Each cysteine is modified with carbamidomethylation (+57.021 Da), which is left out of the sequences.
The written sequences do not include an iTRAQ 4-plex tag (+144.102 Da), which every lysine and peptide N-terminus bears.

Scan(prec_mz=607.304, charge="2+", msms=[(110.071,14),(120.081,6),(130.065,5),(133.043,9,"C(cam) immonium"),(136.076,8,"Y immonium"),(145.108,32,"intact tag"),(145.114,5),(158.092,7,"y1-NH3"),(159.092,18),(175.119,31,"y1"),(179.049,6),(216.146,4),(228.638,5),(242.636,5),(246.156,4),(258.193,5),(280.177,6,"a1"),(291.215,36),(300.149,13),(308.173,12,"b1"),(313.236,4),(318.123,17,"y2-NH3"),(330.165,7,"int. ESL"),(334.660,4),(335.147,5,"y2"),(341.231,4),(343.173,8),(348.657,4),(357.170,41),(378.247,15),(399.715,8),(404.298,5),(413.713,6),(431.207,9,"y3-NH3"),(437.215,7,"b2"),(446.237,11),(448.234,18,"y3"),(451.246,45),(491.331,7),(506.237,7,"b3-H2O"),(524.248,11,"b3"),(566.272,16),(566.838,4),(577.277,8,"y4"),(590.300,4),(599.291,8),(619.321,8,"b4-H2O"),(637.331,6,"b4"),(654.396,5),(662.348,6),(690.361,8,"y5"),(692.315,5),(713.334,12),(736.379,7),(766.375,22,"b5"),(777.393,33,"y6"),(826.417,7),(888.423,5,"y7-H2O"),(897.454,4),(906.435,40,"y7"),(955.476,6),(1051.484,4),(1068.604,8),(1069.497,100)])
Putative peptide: YESLELCR (confidence 99%)
PTMs: only the fixed ones
Calculated monoisotopic mass: 1212.5931 Da
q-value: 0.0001
Neutral mass: 1212.593 Da

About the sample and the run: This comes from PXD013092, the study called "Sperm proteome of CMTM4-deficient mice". The sample material stems from Mus musculus. Conditions of this sample: material: sperm; itraq mix: Cmtm4 knockout and wild type. The proteins had been digested by trypsin. MS instrument: Q Exactive.